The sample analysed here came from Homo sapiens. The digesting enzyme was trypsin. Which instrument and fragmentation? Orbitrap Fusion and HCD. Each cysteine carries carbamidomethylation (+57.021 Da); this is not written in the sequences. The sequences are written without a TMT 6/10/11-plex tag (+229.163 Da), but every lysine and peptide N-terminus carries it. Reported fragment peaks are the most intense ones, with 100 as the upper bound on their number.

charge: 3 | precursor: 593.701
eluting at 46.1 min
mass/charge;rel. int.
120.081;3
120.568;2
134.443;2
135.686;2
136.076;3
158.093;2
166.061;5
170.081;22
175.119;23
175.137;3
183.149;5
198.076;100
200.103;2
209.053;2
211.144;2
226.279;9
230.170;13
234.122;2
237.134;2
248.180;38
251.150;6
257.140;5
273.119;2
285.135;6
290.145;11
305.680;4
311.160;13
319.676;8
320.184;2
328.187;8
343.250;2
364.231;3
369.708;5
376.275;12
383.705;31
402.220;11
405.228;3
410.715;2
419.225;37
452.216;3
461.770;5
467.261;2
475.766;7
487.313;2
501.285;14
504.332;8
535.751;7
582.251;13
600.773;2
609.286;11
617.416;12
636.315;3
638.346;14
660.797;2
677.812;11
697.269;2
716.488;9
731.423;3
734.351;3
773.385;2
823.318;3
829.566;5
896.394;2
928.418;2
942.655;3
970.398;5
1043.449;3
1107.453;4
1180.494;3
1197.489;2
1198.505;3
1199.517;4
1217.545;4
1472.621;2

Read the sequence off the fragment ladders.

In neutral form, the 3+ precursor at m/z 593.701 has a mass of 1778.081 Da.

From the C-terminus, the y series, with water plus one proton (19.018) as its origin:
y1 376.275: +357.257 = K(+229.16)
y2 504.332: +128.057 = Q
y3 617.416: +113.084 = L/I
y4 716.488: +99.072 = V
y5 829.566: +113.078 = L/I
y6 942.655: +113.089 = L/I
The last y ion falls 836.43 short of MH+, which corresponds to residues not identified by this step

The b ladder begins at 1.007 (a proton) and is read from the N-terminus:
b2 402.220: +401.213 = a gap (could be D + G, after taking off the terminal +229.16, in either order)
b3 501.285: +99.065 = V
b4 638.346: +137.061 = H

b 638.346 plus y 942.655 differs from the neutral mass plus two protons by 199.09 = a gap (could be A + Q, in either order)

Result: <gap 401.213>VH<gap 199.09>LLVLQK, incomplete where a mass is shown. L is written for L/I.

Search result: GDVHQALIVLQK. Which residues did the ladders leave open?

Gap 401.213 -> (tmt)-GD (401.211)
Gap 199.09 -> QA (199.096)
The peptide's calculated mass is 1778.082 Da.

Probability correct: 0.99
Marked peaks: 376.275 (y(1)+ +K), 504.332 (y(2)+ +Q), 617.416 (y(3)+ +L), 716.488 (y(4)+ +V), 829.566 (y(5)+ +I), 942.655 (y(6)+ +L), 402.220 (b(2)+ +GD), 501.285 (b(3)+ +V), 638.346 (b(4)+ +H), 319.676 (b(4)++), 383.705 (b(5)++ +Q), 419.225 (b(6)++ +A), 475.766 (b(7)++ +L), 487.313 (y(2)-NH3+), 410.715 (b(6)-NH3++), 230.170 (cleaved tag)